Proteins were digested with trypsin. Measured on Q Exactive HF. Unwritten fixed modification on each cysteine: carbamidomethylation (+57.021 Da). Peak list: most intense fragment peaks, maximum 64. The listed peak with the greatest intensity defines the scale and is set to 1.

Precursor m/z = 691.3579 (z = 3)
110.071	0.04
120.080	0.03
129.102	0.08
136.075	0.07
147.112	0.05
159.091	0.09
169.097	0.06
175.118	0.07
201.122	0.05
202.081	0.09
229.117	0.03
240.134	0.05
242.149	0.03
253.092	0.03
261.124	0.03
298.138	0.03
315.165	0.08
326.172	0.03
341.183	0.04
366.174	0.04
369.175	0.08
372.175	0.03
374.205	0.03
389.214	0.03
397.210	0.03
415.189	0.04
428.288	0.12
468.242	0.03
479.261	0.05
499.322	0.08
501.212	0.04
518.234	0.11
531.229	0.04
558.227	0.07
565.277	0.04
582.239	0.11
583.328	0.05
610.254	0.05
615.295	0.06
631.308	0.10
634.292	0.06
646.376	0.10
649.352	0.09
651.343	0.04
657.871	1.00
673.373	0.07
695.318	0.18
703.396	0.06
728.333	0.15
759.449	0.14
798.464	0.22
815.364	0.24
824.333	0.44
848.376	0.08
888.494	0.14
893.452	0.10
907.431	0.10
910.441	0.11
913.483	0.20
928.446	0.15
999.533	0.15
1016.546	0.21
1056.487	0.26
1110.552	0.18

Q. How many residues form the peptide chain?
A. 17 residues in total.

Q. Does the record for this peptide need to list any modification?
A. No reportable modification.

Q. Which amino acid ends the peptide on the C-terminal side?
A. Residue: lysine (K).

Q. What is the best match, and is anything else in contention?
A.
1. YEQHVASLQQELEELKK, probability 99%

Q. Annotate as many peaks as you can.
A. 110.071 = immonium H, 129.102 = y1-H2O, 136.075 = immonium Y, 147.112 = y1, 372.175 = internal ELE, 499.322 = y4-H2O, 501.212 = internal ELEE, 558.227 = b4, 646.376 = y5, 728.333 = b6, 759.449 = y6, 815.364 = b7, 888.494 = y7, 910.441 = b8-H2O, 928.446 = b8, 999.533 = y8-NH3, 1016.546 = y8